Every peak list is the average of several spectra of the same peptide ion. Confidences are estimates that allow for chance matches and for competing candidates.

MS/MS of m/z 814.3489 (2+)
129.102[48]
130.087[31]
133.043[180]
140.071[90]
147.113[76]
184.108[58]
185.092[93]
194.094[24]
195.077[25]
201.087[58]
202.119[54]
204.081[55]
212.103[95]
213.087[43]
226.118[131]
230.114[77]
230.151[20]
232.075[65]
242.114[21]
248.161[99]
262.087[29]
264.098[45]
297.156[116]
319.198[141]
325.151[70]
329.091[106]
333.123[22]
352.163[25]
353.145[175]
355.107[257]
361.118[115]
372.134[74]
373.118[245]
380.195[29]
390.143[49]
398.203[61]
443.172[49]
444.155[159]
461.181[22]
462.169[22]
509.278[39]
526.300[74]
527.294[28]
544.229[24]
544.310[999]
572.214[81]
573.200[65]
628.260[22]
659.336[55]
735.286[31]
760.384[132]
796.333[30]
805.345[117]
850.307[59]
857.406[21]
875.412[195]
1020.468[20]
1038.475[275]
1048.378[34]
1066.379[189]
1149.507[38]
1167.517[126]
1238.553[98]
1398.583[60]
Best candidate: QTC[+57.0215]AEYDTDPQATK
Confidence: 99%
Chemical formula: C66H102N18O28S
Monoisotopic mass: 1626.6832 Da
Matched intensity: 80%
Bonds covered: 11 of 13
Order taken from the database: Q1-T2, P10-Q11
Assignments: 544.310 = y5; 1038.475 = y9; 373.118 = b3-NH3; 875.412 = y8; 1066.379 = b9-H2O; 133.043 = imm(C(cam)); 444.155 = b4-NH3; 319.198 = y3; 760.384 = y7; 226.118 = int. PQ; 1167.517 = y10; 805.345 = p-H2O++; 297.156 = int. PQA; 361.118 = int. C[+57.0215]AE; 248.161 = y2; 1238.553 = y11; 212.103 = b2-H2O; 572.214 = b5-H2O; 230.114 = b2; 147.113 = y1; 372.134 = b3-H2O; 526.300 = y5-H2O; 232.075 = int. C[+57.0215]A; 573.200 = b5-NH3; 398.203 = int. PQAT; 1398.583 = y12; 850.307 = b7-H2O; 201.087 = int. AE; 204.081 = int. C[+57.0215]A-CO; 659.336 = y6; 202.119 = a2; 443.172 = b4-H2O; 390.143 = b3; 129.102 = y1-H2O; 213.087 = b2-NH3; 1149.507 = y10-H2O; 130.087 = y1-NH3; 262.087 = int. TC[+57.0215]; 527.294 = y5-H2O iso1; 333.123 = int. TC[+57.0215]A; 462.169 = int. TC[+57.0215]AE; 461.181 = b4; 857.406 = y8-H2O; 230.151 = y2-H2O; 1020.468 = y9-H2O

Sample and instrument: The biological material was derived from Escherichia coli. Fragmentation: HCD.